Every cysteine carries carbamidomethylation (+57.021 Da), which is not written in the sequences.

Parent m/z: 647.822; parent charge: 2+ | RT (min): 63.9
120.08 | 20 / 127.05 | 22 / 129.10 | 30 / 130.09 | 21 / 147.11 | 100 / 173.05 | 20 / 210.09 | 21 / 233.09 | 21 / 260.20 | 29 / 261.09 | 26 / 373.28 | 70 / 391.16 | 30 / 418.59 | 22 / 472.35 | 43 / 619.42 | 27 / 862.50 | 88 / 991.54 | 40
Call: GDMENEFVLIK, probability 99%
Calculated monoisotopic mass: 1293.6275 Da | Precursor neutral mass: 1293.629 Da
Peak identities: 147.11 -> y1 | 862.50 -> y7 | 373.28 -> y3 | 472.35 -> y4 | 991.54 -> y8 | 129.10 -> y1-18 | 391.16 -> int NEF | 260.20 -> y2 | 619.42 -> y5 | 261.09 -> int ME | 130.09 -> y1-17 | 233.09 -> int ME-28 | 120.08 -> imm(F) | 173.05 -> b2

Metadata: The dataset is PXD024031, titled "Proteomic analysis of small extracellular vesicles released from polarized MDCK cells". Taxonomy: Canis lupus familiaris. Conditions of this sample: strain: MDCK; material: small extracellular vesicles (100,000 g pellet) from conditioned medium; medium: culture medium without fetal bovine serum. The digest was prepared with trypsin. The instrument in this experiment was Q Exactive.